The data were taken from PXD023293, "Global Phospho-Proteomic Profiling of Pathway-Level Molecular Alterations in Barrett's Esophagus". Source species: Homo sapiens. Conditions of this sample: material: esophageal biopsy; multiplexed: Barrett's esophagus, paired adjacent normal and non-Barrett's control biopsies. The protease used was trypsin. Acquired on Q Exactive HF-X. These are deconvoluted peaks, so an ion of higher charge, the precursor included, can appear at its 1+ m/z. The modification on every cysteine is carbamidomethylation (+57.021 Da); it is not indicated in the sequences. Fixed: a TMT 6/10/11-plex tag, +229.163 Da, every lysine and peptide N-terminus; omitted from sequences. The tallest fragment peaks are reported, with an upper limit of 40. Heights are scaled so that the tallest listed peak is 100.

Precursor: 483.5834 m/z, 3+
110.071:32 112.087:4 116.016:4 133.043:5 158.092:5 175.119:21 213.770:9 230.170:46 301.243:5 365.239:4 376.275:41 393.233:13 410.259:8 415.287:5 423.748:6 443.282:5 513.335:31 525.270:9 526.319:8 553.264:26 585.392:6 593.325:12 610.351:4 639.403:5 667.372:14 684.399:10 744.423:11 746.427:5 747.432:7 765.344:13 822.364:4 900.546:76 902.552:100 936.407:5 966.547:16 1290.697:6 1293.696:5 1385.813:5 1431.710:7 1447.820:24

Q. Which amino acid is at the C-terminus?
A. Residue: lysine (K).

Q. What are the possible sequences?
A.
1. YCPN[Deamidated]GNHK | 98%

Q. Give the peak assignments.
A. Imm-H (110.07); Imm-C(cam) (133.04); cleaved tag (230.17); a1 (365.24); y1 (376.28); b1 (393.23); y2 (513.34); a2 (525.27); b2 (553.26); y3-NH3 (610.35); y4-NH3 (667.37); y4 (684.40); b4 (765.34); b5 (822.36); b6 (936.41)

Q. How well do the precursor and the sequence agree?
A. The theoretical m/z is 483.5834, which gives an error of 0.0 ppm.